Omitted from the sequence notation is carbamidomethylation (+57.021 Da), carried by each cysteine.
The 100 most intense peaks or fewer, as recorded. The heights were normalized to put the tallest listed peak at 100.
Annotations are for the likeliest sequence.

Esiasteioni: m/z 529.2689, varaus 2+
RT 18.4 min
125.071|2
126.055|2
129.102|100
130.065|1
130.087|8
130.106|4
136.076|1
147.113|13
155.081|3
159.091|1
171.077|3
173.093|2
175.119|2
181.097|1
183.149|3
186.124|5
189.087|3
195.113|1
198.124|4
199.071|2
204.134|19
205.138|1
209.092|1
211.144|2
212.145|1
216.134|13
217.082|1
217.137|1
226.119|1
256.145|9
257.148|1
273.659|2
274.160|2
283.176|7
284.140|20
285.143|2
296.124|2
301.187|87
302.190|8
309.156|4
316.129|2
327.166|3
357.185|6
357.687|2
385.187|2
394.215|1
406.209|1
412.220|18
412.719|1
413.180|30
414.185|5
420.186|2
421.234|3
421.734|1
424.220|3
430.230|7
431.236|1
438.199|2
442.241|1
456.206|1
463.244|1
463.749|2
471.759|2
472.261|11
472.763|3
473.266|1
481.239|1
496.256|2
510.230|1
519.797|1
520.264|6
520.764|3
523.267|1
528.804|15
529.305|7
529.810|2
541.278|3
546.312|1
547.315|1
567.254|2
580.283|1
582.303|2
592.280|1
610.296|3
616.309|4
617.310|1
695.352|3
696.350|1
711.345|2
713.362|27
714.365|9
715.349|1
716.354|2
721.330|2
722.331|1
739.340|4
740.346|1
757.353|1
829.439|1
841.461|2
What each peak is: 147.113 y1 +K; 204.134 y2 +G; 301.187 y3 +P; 430.230 y4 +E; 616.309 y5 +W; 713.362 y6 +P; 357.185 y6(2+); 841.461 y7 +K; 421.234 y7(2+); 217.082 b2 +ES; 757.353 b6; 129.102 y1-H2O; 130.087 y1-NH3; 186.124 y2-H2O; 283.176 y3-H2O; 412.220 y4-H2O; 695.352 y6-H2O; 199.071 b2-H2O; 327.166 b3-H2O; 424.220 b4-H2O; 610.296 b5-H2O; 739.340 b6-H2O; 189.087 a2; 520.264 precursor-H2O(2+); 155.081 PG internal; 198.124 SK-H2O internal; 216.134 SK internal; 256.145 PW-CO internal; 284.140 PW internal; 316.129 WE internal; 413.180 PWE internal; 541.278 KPWE internal; 567.254 PWEPG internal; 159.091 W immonium; 130.106 y1-H2O iso1; 205.138 y2 iso1; 217.137 SK internal iso1; 257.148 PW-CO internal iso1; 285.143 PW internal iso1; 302.190 y3 iso1; 357.687 y6(2+) iso1; 414.185 PWE internal iso1; 421.734 y7(2+) iso1; 431.236 y4 iso1; 520.764 precursor-H2O(2+) iso1; 617.310 y5 iso1; 696.350 y6-H2O iso1; 714.365 y6 iso1; 740.346 b6-H2O iso1
Match: ESKPWEPGK, probability 99%
Modified residues: none | Elemental formula: C48H72N12O15 | Calculated mass: 1056.5240 Da | Mass error: -0.7 ppm | Intensity explained: 81%

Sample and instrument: Sample conditions: run type: standard. Peptides were fragmented with HCD. Origin: chemical peptide synthesis.